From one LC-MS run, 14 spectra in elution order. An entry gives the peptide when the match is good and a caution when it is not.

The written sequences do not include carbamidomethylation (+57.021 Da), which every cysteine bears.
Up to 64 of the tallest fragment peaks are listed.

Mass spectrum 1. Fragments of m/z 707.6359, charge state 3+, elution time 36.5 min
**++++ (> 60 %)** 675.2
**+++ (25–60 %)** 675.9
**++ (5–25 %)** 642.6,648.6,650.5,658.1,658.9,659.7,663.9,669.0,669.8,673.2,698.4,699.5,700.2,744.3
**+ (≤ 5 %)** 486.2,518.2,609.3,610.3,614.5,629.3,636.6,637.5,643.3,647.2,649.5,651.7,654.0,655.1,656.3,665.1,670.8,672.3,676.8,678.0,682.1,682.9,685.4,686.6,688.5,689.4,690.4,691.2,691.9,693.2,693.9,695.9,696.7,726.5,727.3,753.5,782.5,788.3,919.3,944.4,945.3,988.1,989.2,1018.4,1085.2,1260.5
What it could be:
1. VRPNSDLS[+79.9663]NSTGQS[+79.9663]PHHK | 0.40
2. VRPNSDLSNS[+79.9663]TGQS[+79.9663]PHHK | 0.25
3. VRPNS[+79.9663]DLSNSTGQS[+79.9663]PHHK | 0.15
Localization is not certain.
Source protein: MAP/microtubule affinity-regulating kinase 3 (Mark3, Q03141)
Explained peaks for the first candidate:
m/z 518.2: y4
m/z 988.1: b17++
m/z 658.9: b17+++
m/z 675.2: p-H3PO4+++

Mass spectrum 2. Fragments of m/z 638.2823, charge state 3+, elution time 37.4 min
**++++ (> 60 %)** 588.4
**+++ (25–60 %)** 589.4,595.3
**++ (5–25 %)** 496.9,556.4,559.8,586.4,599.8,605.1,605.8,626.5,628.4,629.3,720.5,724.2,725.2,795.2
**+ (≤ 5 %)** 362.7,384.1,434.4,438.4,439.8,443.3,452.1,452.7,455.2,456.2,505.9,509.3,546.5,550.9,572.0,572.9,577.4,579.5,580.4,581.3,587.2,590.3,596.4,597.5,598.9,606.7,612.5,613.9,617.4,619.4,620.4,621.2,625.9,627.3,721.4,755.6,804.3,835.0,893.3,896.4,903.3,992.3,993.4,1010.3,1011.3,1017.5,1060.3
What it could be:
1. SREQSESVNTAPES[+79.9663]PSK | 0.80
2. SREQSESVNTAPESPS[+79.9663]K | 0.15
Localization is not certain.
Source protein: BRCA1-associated protein (Brap, Q99MP8)
Explained peaks for the first candidate:
m/z 724.2: y6
m/z 795.2: y7
m/z 1010.3: y9
m/z 588.4: b5
m/z 903.3: b8
m/z 452.1: b8++
m/z 509.3: b9++
m/z 559.8: b10++
m/z 595.3: b11++
m/z 586.4: b11-H2O++
m/z 835.0: b16-H3PO4++
m/z 589.4: b5 iso1
m/z 725.2: y6 iso1

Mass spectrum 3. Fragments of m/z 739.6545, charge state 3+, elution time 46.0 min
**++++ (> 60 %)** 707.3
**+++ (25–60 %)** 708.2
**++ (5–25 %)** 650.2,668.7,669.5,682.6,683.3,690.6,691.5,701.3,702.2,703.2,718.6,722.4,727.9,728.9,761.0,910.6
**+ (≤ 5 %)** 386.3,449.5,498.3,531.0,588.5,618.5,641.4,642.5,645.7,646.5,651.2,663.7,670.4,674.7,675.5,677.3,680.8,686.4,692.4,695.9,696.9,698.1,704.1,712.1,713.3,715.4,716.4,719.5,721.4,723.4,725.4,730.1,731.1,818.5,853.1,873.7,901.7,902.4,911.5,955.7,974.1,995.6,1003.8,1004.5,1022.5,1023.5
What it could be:
1. LPSSSSEM[+15.9949]GSQDGS[+79.9663]PLRETR | 0.80
Explained peaks:
m/z 691.5: y12++
m/z 702.2: y19+++
m/z 669.5: y19-H3PO4+++ or y18+++
m/z 683.3: y12-NH3++ or y12-H2O++
m/z 707.3: p-H3PO4+++

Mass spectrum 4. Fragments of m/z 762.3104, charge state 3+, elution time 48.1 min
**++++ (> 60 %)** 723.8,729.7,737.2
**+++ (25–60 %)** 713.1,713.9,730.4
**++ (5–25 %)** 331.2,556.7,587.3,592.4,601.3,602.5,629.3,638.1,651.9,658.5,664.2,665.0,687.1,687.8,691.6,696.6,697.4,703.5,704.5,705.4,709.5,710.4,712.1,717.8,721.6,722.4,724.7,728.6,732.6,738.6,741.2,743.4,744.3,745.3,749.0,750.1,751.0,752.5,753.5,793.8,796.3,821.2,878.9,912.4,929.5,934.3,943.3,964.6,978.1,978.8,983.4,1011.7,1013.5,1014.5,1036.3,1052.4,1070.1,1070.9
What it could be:
1. NHPGSDTS[+79.9663]PEAEAS[+79.9663]SGGGGVALK | 0.60
2. NHPGS[+79.9663]DTSPEAEAS[+79.9663]SGGGGVALK | 0.20
3. NHPGSDTS[+79.9663]PEAEASS[+79.9663]GGGGVALK | 0.10
Localization is not certain.
Source protein: Large neutral amino acids transporter small subunit 2 (Slc7a8, Q9QXW9)
Explained peaks for the first candidate:
m/z 601.3: y7
m/z 658.5: y8
m/z 745.3: y9
m/z 912.4: y10
m/z 983.4: y11
m/z 556.7: y12++
m/z 592.4: y13++
m/z 705.4: y15++
m/z 587.3: b11++
m/z 651.9: b12++
m/z 978.1: b20++
m/z 1013.5: b21++
m/z 1070.1: b22++
m/z 721.6: b14-H3PO4++
m/z 793.8: b16-H3PO4++
m/z 964.6: b21-H3PO4++
m/z 729.7: p-H3PO4+++

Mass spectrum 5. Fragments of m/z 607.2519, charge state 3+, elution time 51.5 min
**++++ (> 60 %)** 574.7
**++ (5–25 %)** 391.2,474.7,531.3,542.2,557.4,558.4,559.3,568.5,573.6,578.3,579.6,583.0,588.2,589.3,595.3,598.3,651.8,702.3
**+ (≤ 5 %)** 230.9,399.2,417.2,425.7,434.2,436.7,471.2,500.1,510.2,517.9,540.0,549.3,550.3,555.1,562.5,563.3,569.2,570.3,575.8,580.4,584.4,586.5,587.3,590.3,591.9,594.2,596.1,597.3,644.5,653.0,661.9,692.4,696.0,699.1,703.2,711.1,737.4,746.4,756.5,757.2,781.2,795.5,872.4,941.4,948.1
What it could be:
1. TESVTSGPLS[+79.9663]PEGS[+79.9663]PSK | 0.80
2. TESVTSGPLS[+79.9663]PEGSPS[+79.9663]K | 0.20
Localization is not certain.
Source protein: Beta-adducin (Add2, Q9QYB8)
Explained peaks for the first candidate:
m/z 781.2: y7
m/z 391.2: y7++
m/z 474.7: y8++
m/z 531.3: y9++
m/z 651.8: y12++
m/z 702.3: y13++
m/z 795.5: y15++
m/z 417.2: b4
m/z 872.4: b9
m/z 568.5: b11++
m/z 661.9: b13++
m/z 425.7: y8-H3PO4++
m/z 746.4: y15-H3PO4++
m/z 399.2: b4-H2O
m/z 587.3: b6-H2O
m/z 941.4: b10-H3PO4
m/z 574.7: p-H3PO4+++

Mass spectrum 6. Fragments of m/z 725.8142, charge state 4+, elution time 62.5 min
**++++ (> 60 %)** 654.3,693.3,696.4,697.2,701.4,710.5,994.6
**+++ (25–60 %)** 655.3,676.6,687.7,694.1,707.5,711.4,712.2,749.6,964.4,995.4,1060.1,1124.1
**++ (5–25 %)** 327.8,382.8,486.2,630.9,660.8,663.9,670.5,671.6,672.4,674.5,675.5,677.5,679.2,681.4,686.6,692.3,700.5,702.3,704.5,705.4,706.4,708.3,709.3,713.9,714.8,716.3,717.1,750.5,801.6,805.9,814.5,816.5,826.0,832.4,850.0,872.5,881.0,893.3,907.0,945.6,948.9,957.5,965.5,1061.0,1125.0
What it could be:
1. NGADHLLADAY[+79.9663]SGHDGSPEMQPAPQNK | 0.25
2. NGADHLLADAYSGHDGS[+79.9663]PEMQPAPQNK | 0.25
3. NGADHLLADAYS[+79.9663]GHDGSPEMQPAPQNK | 0.10
Localization is not certain.
Explained peaks for the first candidate:
m/z 486.2: y4
m/z 654.3: y6
m/z 327.8: y6++
m/z 994.6: b19++
m/z 1060.1: b20++
m/z 1124.1: b21++
m/z 805.9: b23+++
m/z 674.5: b13-H2O++
m/z 872.5: b17-H2O++
m/z 655.3: y6 iso1

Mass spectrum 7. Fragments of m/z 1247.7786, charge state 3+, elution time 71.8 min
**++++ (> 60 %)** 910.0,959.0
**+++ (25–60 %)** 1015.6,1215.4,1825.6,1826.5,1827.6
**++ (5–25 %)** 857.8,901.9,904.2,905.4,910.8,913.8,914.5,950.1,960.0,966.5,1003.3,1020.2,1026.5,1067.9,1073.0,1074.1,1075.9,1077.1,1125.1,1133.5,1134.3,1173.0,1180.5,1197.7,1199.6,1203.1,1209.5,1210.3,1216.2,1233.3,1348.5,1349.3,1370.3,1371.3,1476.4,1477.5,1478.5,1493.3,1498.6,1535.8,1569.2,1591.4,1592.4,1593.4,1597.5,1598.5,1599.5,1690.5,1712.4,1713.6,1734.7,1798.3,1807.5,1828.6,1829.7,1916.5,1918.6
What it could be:
1. FSEM[+15.9949]MDHMGGDEDVDLPEVDGADDDSQDS[+79.9663]DDEK | 0.55
2. FSEMMDHM[+15.9949]GGDEDVDLPEVDGADDDS[+79.9663]QDSDDEK | 0.15
3. FSEM[+15.9949]MDHMGGDEDVDLPEVDGADDDS[+79.9663]QDSDDEK | 0.15
4. FSEMM[+15.9949]DHMGGDEDVDLPEVDGADDDS[+79.9663]QDSDDEK | 0.15
Localization is not certain.
Source protein: Prostaglandin E synthase 3 (Ptges3, Q9R0Q7)
Explained peaks for the first candidate:
m/z 1003.3: y8
m/z 1233.3: y10
m/z 1348.5: y11
m/z 1476.4: y13
m/z 1591.4: y14
m/z 1690.5: y15
m/z 1916.5: y17
m/z 959.0: y17++
m/z 1015.6: y18++
m/z 1073.0: y19++
m/z 1498.6: b13
m/z 1597.5: b14
m/z 1712.4: b15
m/z 1825.6: b16
m/z 1026.5: b18++
m/z 1075.9: b19++
m/z 1133.5: b20++
m/z 1197.7: b22++
m/z 1370.3: b25++
m/z 1477.5: b27++
m/z 1798.3: b32++
m/z 1020.2: y9-H3PO4
m/z 966.5: y18-H3PO4++
m/z 904.2: b16-H2O++
m/z 910.0: y17-H3PO4++ or y16++
m/z 1215.4: p-H3PO4+++
m/z 1349.3: y11 iso1
m/z 1592.4: y14 iso1
m/z 1598.5: b14 iso1
m/z 1713.6: b15 iso1
m/z 1826.5: b16 iso1

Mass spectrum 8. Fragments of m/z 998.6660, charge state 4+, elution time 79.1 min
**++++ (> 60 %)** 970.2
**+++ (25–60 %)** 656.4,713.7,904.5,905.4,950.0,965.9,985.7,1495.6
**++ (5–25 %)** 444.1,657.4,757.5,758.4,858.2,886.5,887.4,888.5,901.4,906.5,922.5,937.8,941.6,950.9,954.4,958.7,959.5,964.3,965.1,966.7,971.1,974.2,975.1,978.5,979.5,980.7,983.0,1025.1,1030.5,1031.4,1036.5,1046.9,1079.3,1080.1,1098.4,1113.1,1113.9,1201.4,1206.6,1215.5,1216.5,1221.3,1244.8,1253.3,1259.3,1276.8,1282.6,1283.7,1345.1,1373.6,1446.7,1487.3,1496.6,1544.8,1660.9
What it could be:
1. IDEPNTPYHNMIGDDEDAYSDS[+79.9663]EGNEVM[+15.9949]TPDILAK | 0.30
2. IDEPNTPYHNMIGDDEDAYS[+79.9663]DSEGNEVM[+15.9949]TPDILAK | 0.25
3. IDEPNT[+79.9663]PYHNMIGDDEDAYSDSEGNEVM[+15.9949]TPDILAK | 0.20
4. IDEPNTPY[+79.9663]HNMIGDDEDAYSDSEGNEVM[+15.9949]TPDILAK | 0.05
Localization is not certain.
Explained peaks for the first candidate:
m/z 656.4: y6
m/z 757.5: y7
m/z 904.5: y8
m/z 901.4: y16++
m/z 983.0: y17++
m/z 713.7: b12++
m/z 1345.1: b23++
m/z 1373.6: b24++
m/z 1544.8: b27++
m/z 886.5: y8-H2O
m/z 657.4: y6 iso1
m/z 887.4: y8-H2O iso1
m/z 905.4: y8 iso1

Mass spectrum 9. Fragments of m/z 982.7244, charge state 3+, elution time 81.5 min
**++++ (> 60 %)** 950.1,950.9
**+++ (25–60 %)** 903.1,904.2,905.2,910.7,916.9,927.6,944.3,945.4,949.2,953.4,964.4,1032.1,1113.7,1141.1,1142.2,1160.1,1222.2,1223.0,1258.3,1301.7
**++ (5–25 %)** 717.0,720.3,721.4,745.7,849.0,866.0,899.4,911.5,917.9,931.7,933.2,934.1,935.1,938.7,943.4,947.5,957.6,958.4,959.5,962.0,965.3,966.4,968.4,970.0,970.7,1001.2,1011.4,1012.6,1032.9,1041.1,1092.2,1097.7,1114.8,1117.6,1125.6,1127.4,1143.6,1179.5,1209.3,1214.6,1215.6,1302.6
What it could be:
1. SEQSSM[+15.9949]SIEFGQES[+79.9663]PEHSFAMDFSR | 0.65
2. SEQSSM[+15.9949]SIEFGQESPEHSFAMDFS[+79.9663]R | 0.10
3. SEQSSM[+15.9949]SIEFGQESPEHS[+79.9663]FAMDFSR | 0.10
Localization is not certain.
Source protein: Microtubule-associated protein 1B (Map1b, B2RQQ5)
Explained peaks for the first candidate:
m/z 745.7: y12++
m/z 903.1: y15++
m/z 1041.1: y17++
m/z 1141.1: y19++
m/z 1214.6: y20++
m/z 1258.3: y21++
m/z 1301.7: y22++
m/z 910.7: y23+++
m/z 950.1: p-H3PO4+++

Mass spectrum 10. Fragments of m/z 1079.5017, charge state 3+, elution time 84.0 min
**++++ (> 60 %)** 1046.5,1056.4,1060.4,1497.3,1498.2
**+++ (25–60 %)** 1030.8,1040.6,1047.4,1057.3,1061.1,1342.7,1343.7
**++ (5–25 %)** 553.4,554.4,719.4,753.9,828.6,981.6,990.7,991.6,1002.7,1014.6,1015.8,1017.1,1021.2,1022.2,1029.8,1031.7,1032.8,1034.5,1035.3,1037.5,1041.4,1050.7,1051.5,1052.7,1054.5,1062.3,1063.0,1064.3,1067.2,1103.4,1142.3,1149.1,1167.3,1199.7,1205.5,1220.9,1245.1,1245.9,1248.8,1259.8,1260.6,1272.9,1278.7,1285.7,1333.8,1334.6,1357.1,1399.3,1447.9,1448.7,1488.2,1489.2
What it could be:
1. VQPPSPLPSSIDSNS[+79.9663]S[+79.9663]PEEATQFQPIVPK | 0.25
2. VQPPSPLPSSIDS[+79.9663]NSS[+79.9663]PEEATQFQPIVPK | 0.25
3. VQPPSPLPSSIDSNSS[+79.9663]PEEAT[+79.9663]QFQPIVPK | 0.10
4. VQPPSPLPSS[+79.9663]IDSNSS[+79.9663]PEEATQFQPIVPK | 0.10
Localization is not certain.
Explained peaks for the first candidate:
m/z 553.4: y5
m/z 1259.8: y22++
m/z 719.4: b7
m/z 1278.7: b23++
m/z 1342.7: b24++
m/z 1497.3: b27++
m/z 981.6: b18-H2O++
m/z 1041.4: b20-H3PO4++
m/z 1333.8: b24-H2O++
m/z 828.6: y7 or b16-H3PO4++
m/z 990.7: b18++ or b10
m/z 1447.9: b26++ or y26-H2O++

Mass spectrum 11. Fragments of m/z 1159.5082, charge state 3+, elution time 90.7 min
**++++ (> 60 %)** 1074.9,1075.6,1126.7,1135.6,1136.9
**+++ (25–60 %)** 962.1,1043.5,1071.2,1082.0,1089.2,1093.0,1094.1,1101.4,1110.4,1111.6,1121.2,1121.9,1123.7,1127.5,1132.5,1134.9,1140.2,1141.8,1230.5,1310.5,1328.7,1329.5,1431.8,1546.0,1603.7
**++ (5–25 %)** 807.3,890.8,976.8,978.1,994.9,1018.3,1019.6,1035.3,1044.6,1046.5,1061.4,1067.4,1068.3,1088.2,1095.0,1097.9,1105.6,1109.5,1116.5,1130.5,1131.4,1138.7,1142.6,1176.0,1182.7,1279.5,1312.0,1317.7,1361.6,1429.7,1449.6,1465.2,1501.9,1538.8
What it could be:
1. SQSVS[+79.9663]PTSFLTISNEGSEESPCSADDLLADPR | 0.40
2. S[+79.9663]QSVSPTSFLTISNEGSEESPCSADDLLADPR | 0.25
3. SQS[+79.9663]VSPTSFLTISNEGSEESPCSADDLLADPR | 0.10
4. SQSVSPTS[+79.9663]FLTISNEGSEESPCSADDLLADPR | 0.05
Localization is not certain.
Explained peaks for the first candidate:
m/z 1328.7: b12
m/z 1317.7: b13-H3PO4
m/z 1431.8: b14-H3PO4
m/z 1074.9: y20++ or b20++
m/z 1126.7: p-H3PO4+++

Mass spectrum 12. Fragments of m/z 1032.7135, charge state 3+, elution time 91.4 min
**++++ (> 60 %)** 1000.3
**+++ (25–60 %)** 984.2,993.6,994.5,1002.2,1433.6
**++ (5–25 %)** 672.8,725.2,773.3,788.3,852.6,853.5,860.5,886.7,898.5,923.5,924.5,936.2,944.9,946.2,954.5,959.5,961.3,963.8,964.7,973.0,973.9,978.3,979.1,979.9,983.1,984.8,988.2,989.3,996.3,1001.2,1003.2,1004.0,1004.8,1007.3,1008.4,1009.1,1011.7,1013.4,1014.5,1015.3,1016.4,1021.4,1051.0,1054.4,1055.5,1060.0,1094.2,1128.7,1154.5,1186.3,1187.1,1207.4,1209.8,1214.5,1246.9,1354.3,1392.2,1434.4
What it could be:
1. GHLTSLQDAMCETMEGQLSS[+79.9663]DPDS[+79.9663]DPD | 0.70
2. GHLTSLQDAMCETMEGQLS[+79.9663]SDPDS[+79.9663]DPD | 0.15
Localization is not certain.
Source protein: Chaperone Ric-8A (Ric8a, Q3TIR3)
Explained peaks for the first candidate:
m/z 725.2: y6
m/z 1007.3: y8
m/z 1094.2: y9
m/z 1207.4: y10
m/z 1392.2: y12
m/z 923.5: b9
m/z 1054.4: b10
m/z 1214.5: b11
m/z 788.3: b14++
m/z 1002.2: b18++
m/z 1433.6: b25++
m/z 996.3: y9-H3PO4
m/z 852.6: b8 or b15++
m/z 1000.3: p-H3PO4+++
m/z 1055.5: b10 iso1

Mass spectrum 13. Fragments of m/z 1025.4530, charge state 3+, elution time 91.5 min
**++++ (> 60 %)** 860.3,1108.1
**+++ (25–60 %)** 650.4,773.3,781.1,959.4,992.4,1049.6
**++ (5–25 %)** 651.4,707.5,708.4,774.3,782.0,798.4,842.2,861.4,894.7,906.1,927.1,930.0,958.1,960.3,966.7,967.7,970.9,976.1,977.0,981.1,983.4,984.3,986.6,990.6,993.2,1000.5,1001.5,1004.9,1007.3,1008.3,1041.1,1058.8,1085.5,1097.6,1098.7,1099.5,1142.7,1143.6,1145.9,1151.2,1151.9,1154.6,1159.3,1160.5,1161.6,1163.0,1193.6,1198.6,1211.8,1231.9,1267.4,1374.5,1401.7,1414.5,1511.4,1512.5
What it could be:
1. IYIDS[+79.9663]PTNTSISAAS[+79.9663]FSSLVSPQGGDGSR | 0.25
2. IYIDS[+79.9663]PTNTSISAASFS[+79.9663]SLVSPQGGDGSR | 0.15
3. IYIDS[+79.9663]PTNTSIS[+79.9663]AASFSSLVSPQGGDGSR | 0.10
4. IYIDS[+79.9663]PTNTS[+79.9663]ISAASFSSLVSPQGGDGSR | 0.10
Localization is not certain.
Explained peaks for the first candidate:
m/z 773.3: y8
m/z 860.3: y9
m/z 959.4: y10
m/z 1159.3: y12
m/z 781.1: y15++
m/z 1085.5: b9
m/z 1108.1: b20++
m/z 1151.9: b21++
m/z 1049.6: b19-H2O++
m/z 1151.2: b22-H3PO4++
m/z 1401.7: b28-H3PO4++
m/z 1058.8: b19++ or b20-H3PO4++
m/z 992.4: p-H3PO4+++
m/z 774.3: y8 iso1
m/z 861.4: y9 iso1
m/z 960.3: y10 iso1

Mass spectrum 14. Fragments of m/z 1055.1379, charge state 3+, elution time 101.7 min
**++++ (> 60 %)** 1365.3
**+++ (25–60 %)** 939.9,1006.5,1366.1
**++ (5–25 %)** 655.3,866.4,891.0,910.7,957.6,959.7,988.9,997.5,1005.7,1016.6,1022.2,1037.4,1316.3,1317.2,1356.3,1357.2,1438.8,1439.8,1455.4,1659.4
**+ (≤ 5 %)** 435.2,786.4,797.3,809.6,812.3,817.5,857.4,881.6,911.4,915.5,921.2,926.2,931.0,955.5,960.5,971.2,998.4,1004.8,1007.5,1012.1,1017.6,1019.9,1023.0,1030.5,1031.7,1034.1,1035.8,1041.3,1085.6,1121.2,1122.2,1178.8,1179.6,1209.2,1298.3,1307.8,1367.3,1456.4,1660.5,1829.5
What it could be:
1. SSLFPFEDAFLDDSHGDQALSSGLSS[+79.9663]PTR | 0.60
2. SSLFPFEDAFLDDSHGDQALSSGLS[+79.9663]SPTR | 0.15
3. SSLFPFEDAFLDDSHGDQALSSGLSSPT[+79.9663]R | 0.10
Localization is not certain.
Source protein: Cytoplasmic polyadenylation element-binding protein 3 (Cpeb3, Q7TN99)
Explained peaks for the first candidate:
m/z 797.3: y7
m/z 955.5: y18++
m/z 1012.1: y19++
m/z 1085.6: y20++
m/z 1121.2: y21++
m/z 1178.8: y22++
m/z 1365.3: y25++
m/z 910.7: y25+++
m/z 1438.8: y26++
m/z 959.7: y26+++
m/z 997.5: y27+++
m/z 435.2: b4
m/z 866.4: y8-H2O
m/z 1316.3: y25-H3PO4++ or y24++

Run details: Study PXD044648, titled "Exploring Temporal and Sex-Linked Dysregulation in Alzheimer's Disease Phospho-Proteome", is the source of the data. Material from Mus musculus was analysed. Experimental condition: material: hippocampus; time: 9 months of age; extract: TiO2-enriched phosphopeptides. Proteolytic enzyme: trypsin. MS/MS on LTQ Orbitrap Elite, fragmentation by CID. Fragments were measured at unit resolution, so match them within 0.5 m/z.